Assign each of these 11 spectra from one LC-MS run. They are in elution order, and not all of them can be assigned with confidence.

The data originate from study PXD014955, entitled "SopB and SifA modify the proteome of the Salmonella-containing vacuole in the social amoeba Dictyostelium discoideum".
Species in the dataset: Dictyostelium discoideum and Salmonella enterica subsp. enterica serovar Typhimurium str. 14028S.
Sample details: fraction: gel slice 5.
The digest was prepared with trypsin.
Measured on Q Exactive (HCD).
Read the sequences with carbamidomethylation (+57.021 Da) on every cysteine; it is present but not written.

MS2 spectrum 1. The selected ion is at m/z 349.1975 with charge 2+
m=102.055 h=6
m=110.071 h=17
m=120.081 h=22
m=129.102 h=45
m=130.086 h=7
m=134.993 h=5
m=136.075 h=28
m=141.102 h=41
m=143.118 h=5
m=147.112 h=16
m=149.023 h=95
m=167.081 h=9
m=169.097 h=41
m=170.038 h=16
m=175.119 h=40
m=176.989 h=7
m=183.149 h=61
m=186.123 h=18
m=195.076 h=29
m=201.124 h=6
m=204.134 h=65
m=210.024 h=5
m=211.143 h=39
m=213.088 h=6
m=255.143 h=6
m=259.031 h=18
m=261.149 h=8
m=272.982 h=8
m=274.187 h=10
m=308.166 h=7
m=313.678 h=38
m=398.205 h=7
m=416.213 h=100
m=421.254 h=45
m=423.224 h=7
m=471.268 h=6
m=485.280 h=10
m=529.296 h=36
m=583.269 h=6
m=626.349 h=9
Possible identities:
1) APLPDGK | 85%
Elemental formula: C31H52N8O10
Theoretical neutral mass: 696.3806 Da
Backbone bonds with an ion: 5 of 6
Fragment annotation: 416.213 y4+, 204.134 y2+, 129.102 y1-H2O+, 141.102 a2+, 169.097 b2+, 313.678 y6++, 529.296 y5+, 186.123 y2-H2O+, 147.112 y1+, 626.349 y6+, 130.086 y1-NH3+, 423.224 internal-PLPD, 398.205 y4-H2O+

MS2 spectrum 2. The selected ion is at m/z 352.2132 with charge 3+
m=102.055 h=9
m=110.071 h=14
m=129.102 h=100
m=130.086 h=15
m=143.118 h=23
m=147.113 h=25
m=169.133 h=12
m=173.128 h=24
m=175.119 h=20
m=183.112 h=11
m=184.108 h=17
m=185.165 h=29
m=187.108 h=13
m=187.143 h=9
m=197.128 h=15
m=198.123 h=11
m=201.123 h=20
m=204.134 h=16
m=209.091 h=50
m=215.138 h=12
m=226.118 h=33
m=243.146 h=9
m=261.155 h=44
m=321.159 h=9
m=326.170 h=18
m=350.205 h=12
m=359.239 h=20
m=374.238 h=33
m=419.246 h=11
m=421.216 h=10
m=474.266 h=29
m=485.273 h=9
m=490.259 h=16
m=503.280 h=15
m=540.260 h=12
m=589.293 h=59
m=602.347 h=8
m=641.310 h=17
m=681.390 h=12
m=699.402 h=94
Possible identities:
1) INKPVEIGGK | 99%
Elemental formula: C47H83N13O14
Theoretical neutral mass: 1053.6182 Da
Backbone bonds with an ion: 7 of 9
Fragment annotation: 129.102 y1-H2O+, 699.402 y7+, 261.155 y3+, 374.238 y4+, 147.113 y1+, 326.170 internal-PVE, 204.134 y2+, 130.086 y1-NH3+, 503.280 y5+, 187.108 y2-NH3+, 681.390 b6+, 350.205 y7++, 102.055 imm E, 485.273 y5-H2O+, 243.146 y3-H2O+, 602.347 y6+

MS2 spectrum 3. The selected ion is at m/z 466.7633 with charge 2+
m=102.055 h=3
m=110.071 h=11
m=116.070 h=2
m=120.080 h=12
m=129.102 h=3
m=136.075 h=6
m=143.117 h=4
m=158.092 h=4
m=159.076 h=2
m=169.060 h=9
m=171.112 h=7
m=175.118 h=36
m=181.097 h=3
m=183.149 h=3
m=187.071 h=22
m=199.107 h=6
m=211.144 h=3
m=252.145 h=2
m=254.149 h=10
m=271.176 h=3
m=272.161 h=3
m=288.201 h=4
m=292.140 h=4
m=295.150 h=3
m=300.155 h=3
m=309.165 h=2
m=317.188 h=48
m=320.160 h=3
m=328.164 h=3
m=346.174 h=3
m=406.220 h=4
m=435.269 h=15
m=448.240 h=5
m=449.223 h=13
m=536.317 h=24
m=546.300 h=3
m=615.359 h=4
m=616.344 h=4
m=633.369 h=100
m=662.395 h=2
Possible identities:
1) EGIPTFLR | 98%
Elemental formula: C43H69N11O12
Theoretical neutral mass: 931.5127 Da
Backbone bonds with an ion: 6 of 7
Fragment annotation: 633.369 y5+, 317.188 y5++, 175.118 y1+, 536.317 y4+, 187.071 b2+, 435.269 y3+, 120.080 imm F, 169.060 b2-H2O+, 171.112 internal-GI, 199.107 internal-PT, 616.344 y5-NH3+, 615.359 y5-H2O+, 158.092 y1-NH3+, 288.201 y2+, 143.117 internal-GI-CO, 328.164 internal-PTF-H2O, 181.097 internal-PT-H2O, 211.144 internal-IP, 102.055 a1+, 346.174 internal-PTF, 183.149 internal-IP-CO, 271.176 y2-NH3+, 272.161 a3+, 300.155 b3+, 159.076 a2+

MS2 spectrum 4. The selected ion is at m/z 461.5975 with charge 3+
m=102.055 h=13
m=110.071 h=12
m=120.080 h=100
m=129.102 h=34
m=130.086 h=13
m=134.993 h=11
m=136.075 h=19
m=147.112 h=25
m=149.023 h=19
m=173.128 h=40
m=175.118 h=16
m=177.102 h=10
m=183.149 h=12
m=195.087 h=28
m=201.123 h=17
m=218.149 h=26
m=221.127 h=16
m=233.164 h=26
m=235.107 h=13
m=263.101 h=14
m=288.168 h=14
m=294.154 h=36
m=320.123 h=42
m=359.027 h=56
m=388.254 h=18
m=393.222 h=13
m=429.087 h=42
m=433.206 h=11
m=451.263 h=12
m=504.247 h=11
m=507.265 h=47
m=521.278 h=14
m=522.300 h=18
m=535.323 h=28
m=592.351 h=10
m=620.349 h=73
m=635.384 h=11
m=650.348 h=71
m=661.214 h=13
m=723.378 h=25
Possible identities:
1) GHVVNLIDFGLAK | 99%
Elemental formula: C64H103N17O17
Theoretical neutral mass: 1381.7718 Da
Backbone bonds with an ion: 10 of 12
Fragment annotation: 120.080 imm F, 620.349 b6+, 650.348 y6+, 507.265 b5+, 320.123 internal-DFG, 294.154 b3+, 129.102 y1-H2O+, 535.323 y5+, 195.087 b2+, 218.149 y2+, 147.112 y1+, 388.254 y4+, 201.123 y2-NH3+, 263.101 internal-DF, 130.086 y1-NH3+, 393.222 b4+, 235.107 internal-DF-CO, 110.071 imm H, 433.206 internal-IDFG, 592.351 a6+

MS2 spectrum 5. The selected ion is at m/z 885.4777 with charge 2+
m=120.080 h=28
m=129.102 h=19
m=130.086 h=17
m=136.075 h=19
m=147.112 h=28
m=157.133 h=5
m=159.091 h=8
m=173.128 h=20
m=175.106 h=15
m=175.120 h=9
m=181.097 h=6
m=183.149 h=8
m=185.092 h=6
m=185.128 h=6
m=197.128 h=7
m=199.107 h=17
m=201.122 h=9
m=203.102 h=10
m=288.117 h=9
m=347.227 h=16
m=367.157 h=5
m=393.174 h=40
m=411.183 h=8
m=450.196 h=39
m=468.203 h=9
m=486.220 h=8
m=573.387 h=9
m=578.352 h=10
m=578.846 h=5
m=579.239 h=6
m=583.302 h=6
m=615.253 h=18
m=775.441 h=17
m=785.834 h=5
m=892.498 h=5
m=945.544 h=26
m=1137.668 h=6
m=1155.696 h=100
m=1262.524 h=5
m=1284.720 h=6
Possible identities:
1) EPTTGEPLGLSDLITVK | 90%
Elemental formula: C78H132N18O28
Theoretical neutral mass: 1768.9458 Da
Backbone bonds with an ion: 7 of 16
Fragment annotation: 1155.696 y11+, 147.112 y1+, 945.544 y9+, 173.128 internal-LS-CO, 129.102 y1-H2O+, 615.253 b6+, 199.107 a2+, 775.441 y7+, 130.086 y1-NH3+, 347.227 y3+, 175.106 internal-TT-CO, 578.352 y11++, 203.102 internal-TT, 201.122 internal-LS, 288.117 internal-TGE, 468.203 b5-H2O+, 573.387 y5+, 411.183 b4-H2O+, 486.220 b5+, 1284.720 y12+, 1137.668 y11-H2O+, 583.302 internal-PLGLSD

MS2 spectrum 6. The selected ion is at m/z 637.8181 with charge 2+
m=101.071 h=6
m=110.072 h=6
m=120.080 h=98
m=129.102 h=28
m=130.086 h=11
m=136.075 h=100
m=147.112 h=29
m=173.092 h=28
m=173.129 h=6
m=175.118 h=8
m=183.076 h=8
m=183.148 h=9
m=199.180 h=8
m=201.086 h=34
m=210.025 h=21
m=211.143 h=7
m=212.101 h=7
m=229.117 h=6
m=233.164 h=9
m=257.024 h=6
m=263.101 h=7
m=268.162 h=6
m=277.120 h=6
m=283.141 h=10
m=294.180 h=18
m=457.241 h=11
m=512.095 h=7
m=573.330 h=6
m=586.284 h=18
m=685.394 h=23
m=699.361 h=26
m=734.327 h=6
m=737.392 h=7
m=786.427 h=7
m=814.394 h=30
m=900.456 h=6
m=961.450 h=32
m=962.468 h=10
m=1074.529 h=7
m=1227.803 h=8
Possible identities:
1) EAIFDIEYFK | 99%
Elemental formula: C62H87N11O18
Theoretical neutral mass: 1273.6231 Da
Backbone bonds with an ion: 8 of 9
Fragment annotation: 136.075 imm Y, 120.080 imm F, 201.086 b2+, 961.450 y7+, 814.394 y6+, 147.112 y1+, 129.102 y1-H2O+, 173.092 a2+, 699.361 y5+, 294.180 y2+, 586.284 y4+, 130.086 y1-NH3+, 457.241 y3+, 183.076 b2-H2O+, 263.101 internal-FD, 1074.529 y8+, 229.117 internal-DI

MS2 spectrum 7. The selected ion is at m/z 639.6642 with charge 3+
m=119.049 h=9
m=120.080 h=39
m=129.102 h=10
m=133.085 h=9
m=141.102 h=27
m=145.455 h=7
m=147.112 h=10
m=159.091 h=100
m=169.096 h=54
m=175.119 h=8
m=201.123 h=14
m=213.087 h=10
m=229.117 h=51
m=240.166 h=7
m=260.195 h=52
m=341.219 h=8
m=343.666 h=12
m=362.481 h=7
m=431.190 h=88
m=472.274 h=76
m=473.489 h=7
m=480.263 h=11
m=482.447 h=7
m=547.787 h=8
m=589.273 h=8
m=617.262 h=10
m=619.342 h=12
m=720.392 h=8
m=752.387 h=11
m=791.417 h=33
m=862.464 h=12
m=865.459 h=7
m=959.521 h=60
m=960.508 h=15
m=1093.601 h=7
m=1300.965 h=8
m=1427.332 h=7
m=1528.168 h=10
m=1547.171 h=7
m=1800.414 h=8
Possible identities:
1) LDIPAFDWPAATFPDLK | 99%
Elemental formula: C93H133N19O25
Theoretical neutral mass: 1915.9720 Da
Backbone bonds with an ion: 9 of 16
Fragment annotation: 159.091 imm W, 431.190 internal-PAFD, 472.274 y4+, 959.521 y9+, 169.096 internal-PA, 260.195 y2+, 229.117 b2+, 120.080 imm F, 791.417 y7+, 141.102 internal-PA-CO, 201.123 a2+, 619.342 y5+, 862.464 y8+, 480.263 y9++, 213.087 internal-PD, 147.112 y1+, 129.102 y1-H2O+, 720.392 y6+

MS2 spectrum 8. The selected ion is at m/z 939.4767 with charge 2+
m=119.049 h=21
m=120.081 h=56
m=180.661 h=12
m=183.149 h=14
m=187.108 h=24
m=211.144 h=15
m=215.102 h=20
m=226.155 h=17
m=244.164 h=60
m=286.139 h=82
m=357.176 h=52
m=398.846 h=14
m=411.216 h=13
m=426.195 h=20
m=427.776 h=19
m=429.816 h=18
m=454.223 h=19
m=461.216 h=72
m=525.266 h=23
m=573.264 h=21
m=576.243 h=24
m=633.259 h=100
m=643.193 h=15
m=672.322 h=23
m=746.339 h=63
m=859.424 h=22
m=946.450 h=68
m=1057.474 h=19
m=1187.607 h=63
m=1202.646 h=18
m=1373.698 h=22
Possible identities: no reliable match

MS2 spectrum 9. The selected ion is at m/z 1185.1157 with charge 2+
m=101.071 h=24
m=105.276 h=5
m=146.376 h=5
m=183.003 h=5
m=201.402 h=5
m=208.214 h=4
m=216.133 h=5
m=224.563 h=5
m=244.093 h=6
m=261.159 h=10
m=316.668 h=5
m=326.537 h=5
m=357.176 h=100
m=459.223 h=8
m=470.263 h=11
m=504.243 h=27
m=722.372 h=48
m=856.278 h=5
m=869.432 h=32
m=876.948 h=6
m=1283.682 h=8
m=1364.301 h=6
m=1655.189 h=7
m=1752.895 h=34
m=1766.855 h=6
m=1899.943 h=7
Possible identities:
1) IDQIFPESGVLSTLFPDYLSK | 90%
Elemental formula: C111H169N23O34
Theoretical neutral mass: 2368.2202 Da
Backbone bonds with an ion: 6 of 20
Fragment annotation: 357.176 b3+, 722.372 y6+, 1752.895 y16+, 869.432 y7+, 504.243 internal-DQIF, 101.071 imm Q, 470.263 b4+, 261.159 internal-IF, 1283.682 y11+, 1899.943 y17+, 244.093 internal-DQ, 876.948 y16++, 216.133 y2-H2O+

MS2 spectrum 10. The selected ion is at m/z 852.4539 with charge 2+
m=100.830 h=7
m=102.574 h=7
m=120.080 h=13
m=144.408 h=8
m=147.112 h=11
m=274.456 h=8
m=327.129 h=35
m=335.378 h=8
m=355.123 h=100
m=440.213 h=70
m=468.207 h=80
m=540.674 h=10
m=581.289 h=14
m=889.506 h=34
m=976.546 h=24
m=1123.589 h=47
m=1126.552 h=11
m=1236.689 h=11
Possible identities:
1) (pyro)-QGDAILFSPNSLFAIK | 90%
Elemental formula: C80H122N18O23
Theoretical neutral mass: 1702.8930 Da
Backbone bonds with an ion: 6 of 15
Fragment annotation: 355.123 b4+, 468.207 b5+, 440.213 a5+, 327.129 a4+, 889.506 y8+, 976.546 y9+, 581.289 b6+, 120.080 imm F, 147.112 y1+, 1236.689 y11+

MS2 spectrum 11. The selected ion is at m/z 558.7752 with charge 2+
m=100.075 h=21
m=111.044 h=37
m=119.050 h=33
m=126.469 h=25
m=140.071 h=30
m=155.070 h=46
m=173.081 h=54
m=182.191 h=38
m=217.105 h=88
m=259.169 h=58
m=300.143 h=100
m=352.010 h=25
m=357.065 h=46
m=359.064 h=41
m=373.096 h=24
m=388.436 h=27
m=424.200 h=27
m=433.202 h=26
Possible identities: no reliable match